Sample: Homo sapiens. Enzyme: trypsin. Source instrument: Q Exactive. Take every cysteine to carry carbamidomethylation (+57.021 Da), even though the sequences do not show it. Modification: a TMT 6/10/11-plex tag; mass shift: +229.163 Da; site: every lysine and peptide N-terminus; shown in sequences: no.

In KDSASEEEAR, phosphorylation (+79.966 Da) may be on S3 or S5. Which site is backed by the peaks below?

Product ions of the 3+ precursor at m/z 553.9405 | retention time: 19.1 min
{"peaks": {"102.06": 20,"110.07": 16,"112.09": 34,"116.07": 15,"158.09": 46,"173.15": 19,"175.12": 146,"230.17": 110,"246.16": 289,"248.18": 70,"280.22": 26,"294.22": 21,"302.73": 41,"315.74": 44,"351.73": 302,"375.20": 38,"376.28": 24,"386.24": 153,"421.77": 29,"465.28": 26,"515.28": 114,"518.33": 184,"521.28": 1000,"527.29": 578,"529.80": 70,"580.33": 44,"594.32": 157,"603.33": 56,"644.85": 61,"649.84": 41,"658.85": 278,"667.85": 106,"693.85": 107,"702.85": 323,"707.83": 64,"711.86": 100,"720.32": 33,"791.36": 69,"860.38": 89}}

The evidence from y(6) at 720.32 and y(7) at 791.36 fits S3 and not S5. Localized to S3: KDS[+79.9663]ASEEEAR.

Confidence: 0.99
What each peak is: E immonium 102.06 | R-NH3 immonium 112.09 | y(1)-NH3 158.09 | y(1) 175.12 | whole tag 230.17 | y(2) 246.16 | b(1)++ 294.22 | b(2)++ 351.73 | y(3) 375.20 | b(3)-H3PO4++ 386.24 | b(4)-H3PO4++ 421.77 | b(5)-H3PO4++ 465.28 | prec-H3PO4+++ 521.28 | b(6)-H3PO4++ 529.80 | b(7)-H3PO4++ 594.32 | b(8)-H3PO4++ 658.85 | b(8)++ 707.83 | y(6) 720.32 | y(7) 791.36 | y(8)-H3PO4 860.38